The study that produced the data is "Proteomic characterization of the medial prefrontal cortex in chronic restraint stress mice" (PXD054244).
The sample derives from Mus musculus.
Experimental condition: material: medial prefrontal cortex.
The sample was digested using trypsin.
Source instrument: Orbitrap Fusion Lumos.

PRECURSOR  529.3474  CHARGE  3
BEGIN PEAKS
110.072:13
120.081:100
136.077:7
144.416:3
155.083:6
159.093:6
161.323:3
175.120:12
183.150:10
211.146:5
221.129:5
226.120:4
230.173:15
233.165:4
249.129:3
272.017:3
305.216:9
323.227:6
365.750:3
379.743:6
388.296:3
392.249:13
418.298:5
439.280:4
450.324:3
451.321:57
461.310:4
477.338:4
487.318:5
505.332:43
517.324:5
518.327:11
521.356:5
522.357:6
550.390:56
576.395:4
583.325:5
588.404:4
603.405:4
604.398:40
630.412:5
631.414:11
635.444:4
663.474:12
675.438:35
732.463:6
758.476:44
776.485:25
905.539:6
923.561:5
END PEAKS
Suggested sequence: (tmtpro)-SLVATFIVK(tmtpro) (confidence 0.99)
Calculated monoisotopic mass: 1585.0100 Da | Error: +6.5 ppm | Bond coverage: 8 of 8 | Organism: Mus musculus
Explained peaks: Imm-F at 120.081; tag ion at 305.216; b1 at 392.249; y1 at 451.321; a2 at 477.338; b2-H2O at 487.318; b2 at 505.332; y2 at 550.390; b3 at 604.398; y3 at 663.474; b4 at 675.438; b5-H2O at 758.476; b5 at 776.485; b6-H2O at 905.539; b6 at 923.561